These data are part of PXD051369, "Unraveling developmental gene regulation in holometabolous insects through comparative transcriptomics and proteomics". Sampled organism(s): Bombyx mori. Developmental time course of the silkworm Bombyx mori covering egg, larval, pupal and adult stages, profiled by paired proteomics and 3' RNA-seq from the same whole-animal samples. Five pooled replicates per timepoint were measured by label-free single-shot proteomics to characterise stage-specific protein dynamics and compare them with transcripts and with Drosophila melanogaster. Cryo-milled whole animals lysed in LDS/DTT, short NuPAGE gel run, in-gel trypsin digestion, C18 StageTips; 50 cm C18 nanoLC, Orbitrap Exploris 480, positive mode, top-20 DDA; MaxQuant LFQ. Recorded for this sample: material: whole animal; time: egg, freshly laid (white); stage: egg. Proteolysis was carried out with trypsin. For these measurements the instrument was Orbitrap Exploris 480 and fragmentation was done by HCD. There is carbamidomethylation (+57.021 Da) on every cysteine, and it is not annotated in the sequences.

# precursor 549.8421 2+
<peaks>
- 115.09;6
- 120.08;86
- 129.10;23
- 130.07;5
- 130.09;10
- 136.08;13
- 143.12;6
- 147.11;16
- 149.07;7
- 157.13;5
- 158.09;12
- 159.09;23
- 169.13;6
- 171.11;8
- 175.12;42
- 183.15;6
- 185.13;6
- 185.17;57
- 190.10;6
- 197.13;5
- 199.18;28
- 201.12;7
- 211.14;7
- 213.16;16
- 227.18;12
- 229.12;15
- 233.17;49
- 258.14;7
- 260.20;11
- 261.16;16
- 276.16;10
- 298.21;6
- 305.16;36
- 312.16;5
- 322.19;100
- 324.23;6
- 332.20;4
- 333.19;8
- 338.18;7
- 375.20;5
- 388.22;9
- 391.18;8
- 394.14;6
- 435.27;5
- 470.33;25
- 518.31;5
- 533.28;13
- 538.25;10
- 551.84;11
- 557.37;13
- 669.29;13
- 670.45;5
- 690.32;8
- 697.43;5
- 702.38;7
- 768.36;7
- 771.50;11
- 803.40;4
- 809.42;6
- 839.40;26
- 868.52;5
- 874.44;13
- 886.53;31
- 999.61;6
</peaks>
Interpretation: VLDTLSPILK, 99%
Modified residues: none
Molecular formula: C51H91N11O15
Mass error: +0.0 ppm
Explained intensity: 25%
Bond coverage: 8 of 9
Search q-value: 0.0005
Measured neutral mass: 1097.670 Da
Fragment assignments:
<peaks>
- 115.09;6 none
- 120.08;86 none
- 129.10;23 y1-H2O
- 130.07;5 none
- 130.09;10 y1-NH3
- 136.08;13 none
- 143.12;6 none
- 147.11;16 y1
- 149.07;7 none
- 157.13;5 none
- 158.09;12 none
- 159.09;23 none
- 169.13;6 none
- 171.11;8 none
- 175.12;42 none
- 183.15;6 none
- 185.13;6 none
- 185.17;57 a2
- 190.10;6 none
- 197.13;5 none
- 199.18;28 none
- 201.12;7 none
- 211.14;7 none
- 213.16;16 b2
- 227.18;12 none
- 229.12;15 none
- 233.17;49 none
- 258.14;7 none
- 260.20;11 y2
- 261.16;16 none
- 276.16;10 none
- 298.21;6 none
- 305.16;36 none
- 312.16;5 none
- 322.19;100 none
- 324.23;6 int. PIL
- 332.20;4 none
- 333.19;8 none
- 338.18;7 none
- 375.20;5 none
- 388.22;9 none
- 391.18;8 none
- 394.14;6 none
- 435.27;5 none
- 470.33;25 y4
- 518.31;5 none
- 533.28;13 none
- 538.25;10 none
- 551.84;11 none
- 557.37;13 y5
- 669.29;13 none
- 670.45;5 y6
- 690.32;8 none
- 697.43;5 none
- 702.38;7 none
- 768.36;7 none
- 771.50;11 y7
- 803.40;4 none
- 809.42;6 none
- 839.40;26 none
- 868.52;5 y8-H2O
- 874.44;13 none
- 886.53;31 y8
- 999.61;6 y9
</peaks>
Probable co-eluting peptide: FIAVMFDEK, charge 2, m/z 550.28; its peaks: 261.16 [b2] | 276.16 [y2] | 332.20 [b3] | 391.18 [y3] | 538.25 [y4] | 669.29 [y5] | 768.36 [y6] | 839.40 [y7]